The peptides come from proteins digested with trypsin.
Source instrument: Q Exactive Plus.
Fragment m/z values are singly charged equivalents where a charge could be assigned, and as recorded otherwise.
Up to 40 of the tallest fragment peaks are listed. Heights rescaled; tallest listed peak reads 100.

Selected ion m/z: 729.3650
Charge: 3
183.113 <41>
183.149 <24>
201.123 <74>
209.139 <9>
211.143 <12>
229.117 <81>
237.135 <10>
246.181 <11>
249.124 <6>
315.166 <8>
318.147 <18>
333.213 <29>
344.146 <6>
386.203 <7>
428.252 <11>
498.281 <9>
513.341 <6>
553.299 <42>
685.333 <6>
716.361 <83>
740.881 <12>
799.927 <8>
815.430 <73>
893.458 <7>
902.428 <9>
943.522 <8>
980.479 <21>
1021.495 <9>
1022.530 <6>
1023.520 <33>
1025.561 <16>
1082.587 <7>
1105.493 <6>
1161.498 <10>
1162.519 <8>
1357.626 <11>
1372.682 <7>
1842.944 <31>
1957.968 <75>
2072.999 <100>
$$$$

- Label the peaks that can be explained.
  246.181 y2; 333.213 y3; 553.299 y5; 716.361 y6; 815.430 y7; 1025.561 y9; 1082.587 y10; 893.458 y16++; 1842.944 y17; 1957.968 y18; 2072.999 y19; 229.117 b2; 344.146 b3; 740.881 y13-H2O++; 201.123 a2; 183.149 int(PI-CO); 211.143 int(PI)

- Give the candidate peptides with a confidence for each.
  LDDGSTVREMGPIVYGYSVK 0.99

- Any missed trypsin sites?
  1 (after R8).